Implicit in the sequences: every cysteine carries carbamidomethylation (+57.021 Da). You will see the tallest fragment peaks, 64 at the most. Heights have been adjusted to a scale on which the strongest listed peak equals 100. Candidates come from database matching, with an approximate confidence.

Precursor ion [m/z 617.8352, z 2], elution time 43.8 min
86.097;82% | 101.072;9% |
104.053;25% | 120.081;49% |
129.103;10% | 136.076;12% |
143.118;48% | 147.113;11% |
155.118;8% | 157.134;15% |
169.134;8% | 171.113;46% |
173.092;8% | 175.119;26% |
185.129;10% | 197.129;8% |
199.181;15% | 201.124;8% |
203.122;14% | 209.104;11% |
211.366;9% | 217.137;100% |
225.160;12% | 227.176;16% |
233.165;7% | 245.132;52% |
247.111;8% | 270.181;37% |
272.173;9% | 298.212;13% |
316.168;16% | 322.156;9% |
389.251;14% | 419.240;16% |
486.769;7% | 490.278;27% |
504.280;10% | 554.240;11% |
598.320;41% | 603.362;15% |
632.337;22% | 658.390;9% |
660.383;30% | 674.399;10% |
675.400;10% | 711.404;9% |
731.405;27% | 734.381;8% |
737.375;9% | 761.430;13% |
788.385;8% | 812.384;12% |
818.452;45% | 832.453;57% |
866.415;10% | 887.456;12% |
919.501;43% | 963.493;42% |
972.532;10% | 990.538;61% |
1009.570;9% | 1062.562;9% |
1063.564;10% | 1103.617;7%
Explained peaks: imm. L/I (86.097), imm. M (104.053), imm. F (120.081), internal GI-CO (143.118), internal LA-CO (157.134), internal GI (171.113), internal AT (173.092), y1+ (175.119), internal LA (185.129), a2+ (217.137), b2+ (245.132), b3+ (316.168), y3+ (419.240), y10-H2O++ (486.769), y4+ (490.278), y5+ (603.362), y6+ (660.383), y7+ (761.430), y8+ (818.452), y9+ (919.501), y10-H2O+ (972.532), y10+ (990.538), y11+ (1103.617)
Peptide matches: {"MLATGTGIAPFR": "99%"}
PTMs: none
Formula: C55H91N15O15S
Precursor error: +1.5 ppm
Share of listed intensity explained: 56%
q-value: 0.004
Source protein: Ferredoxin--NADP reductase (petH, Q55318)
Organism: Synechocystis sp.
Order not shown by the fragments: P10-F11

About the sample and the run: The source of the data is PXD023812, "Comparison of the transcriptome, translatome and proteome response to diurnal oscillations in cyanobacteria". Source organism: Synechocystis sp. PCC 6803 substr. GT-I. Sample conditions: strain: PCC 6803 substrain GT-I; material: cells; medium: BG-11; setting: turbidostat photobioreactor, artificial day-night light regime, 7% CO2. Proteolysis was carried out with trypsin. Mass spectrometer Q Exactive HF, fragmentation HCD.